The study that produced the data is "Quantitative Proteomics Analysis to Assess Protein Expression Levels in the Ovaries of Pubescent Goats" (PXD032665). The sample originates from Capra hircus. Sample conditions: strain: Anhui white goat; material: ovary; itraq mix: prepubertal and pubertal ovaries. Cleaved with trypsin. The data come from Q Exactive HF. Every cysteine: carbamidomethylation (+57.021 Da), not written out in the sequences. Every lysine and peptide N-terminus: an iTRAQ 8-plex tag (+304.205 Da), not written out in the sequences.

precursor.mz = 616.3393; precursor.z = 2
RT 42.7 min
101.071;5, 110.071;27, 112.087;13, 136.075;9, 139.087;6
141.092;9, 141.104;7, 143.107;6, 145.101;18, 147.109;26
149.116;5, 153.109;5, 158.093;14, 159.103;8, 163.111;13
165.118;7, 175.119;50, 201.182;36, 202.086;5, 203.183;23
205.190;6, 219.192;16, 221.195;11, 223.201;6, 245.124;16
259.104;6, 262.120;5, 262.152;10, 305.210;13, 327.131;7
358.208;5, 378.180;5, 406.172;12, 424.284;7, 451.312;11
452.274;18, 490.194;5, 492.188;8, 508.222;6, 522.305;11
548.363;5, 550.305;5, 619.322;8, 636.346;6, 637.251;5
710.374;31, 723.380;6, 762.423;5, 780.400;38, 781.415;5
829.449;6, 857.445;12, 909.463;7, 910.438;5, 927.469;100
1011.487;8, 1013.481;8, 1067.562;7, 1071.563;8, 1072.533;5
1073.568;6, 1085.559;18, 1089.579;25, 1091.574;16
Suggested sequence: FGSNFLSR 0.99
Molecular formula: C49[13C]7H86N15[15N]O15
Calculated monoisotopic mass: 1230.6664 Da
Mass error: -1.9 ppm
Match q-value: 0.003
Precursor neutral mass: 1230.664 Da
Stretches of unproven order: none
Matched peaks:
101.071;5 (unassigned), 110.071;27 (unassigned), 112.087;13 (imm R-NH3), 136.075;9 (unassigned), 139.087;6 (unassigned)
141.092;9 (unassigned), 141.104;7 (unassigned), 143.107;6 (unassigned), 145.101;18 (unassigned), 147.109;26 (unassigned)
149.116;5 (unassigned), 153.109;5 (unassigned), 158.093;14 (y1-NH3), 159.103;8 (unassigned), 163.111;13 (unassigned)
165.118;7 (unassigned), 175.119;50 (y1), 201.182;36 (unassigned), 202.086;5 (unassigned), 203.183;23 (unassigned)
205.190;6 (unassigned), 219.192;16 (unassigned), 221.195;11 (unassigned), 223.201;6 (unassigned), 245.124;16 (y2-NH3)
259.104;6 (int(GSN)), 262.120;5 (unassigned), 262.152;10 (y2), 305.210;13 (cleaved tag), 327.131;7 (unassigned)
358.208;5 (y3-NH3), 378.180;5 (unassigned), 406.172;12 (int(GSNF)), 424.284;7 (a1), 451.312;11 (unassigned)
452.274;18 (b1), 490.194;5 (unassigned), 492.188;8 (unassigned), 508.222;6 (unassigned), 522.305;11 (y4)
548.363;5 (unassigned), 550.305;5 (unassigned), 619.322;8 (y5-NH3), 636.346;6 (y5), 637.251;5 (unassigned)
710.374;31 (b4), 723.380;6 (y6), 762.423;5 (unassigned), 780.400;38 (y7), 781.415;5 (unassigned)
829.449;6 (a5), 857.445;12 (b5), 909.463;7 (unassigned), 910.438;5 (unassigned), 927.469;100 (unassigned)
1011.487;8 (unassigned), 1013.481;8 (unassigned), 1067.562;7 (unassigned), 1071.563;8 (unassigned), 1072.533;5 (unassigned)
1073.568;6 (unassigned), 1085.559;18 (unassigned), 1089.579;25 (unassigned), 1091.574;16 (unassigned)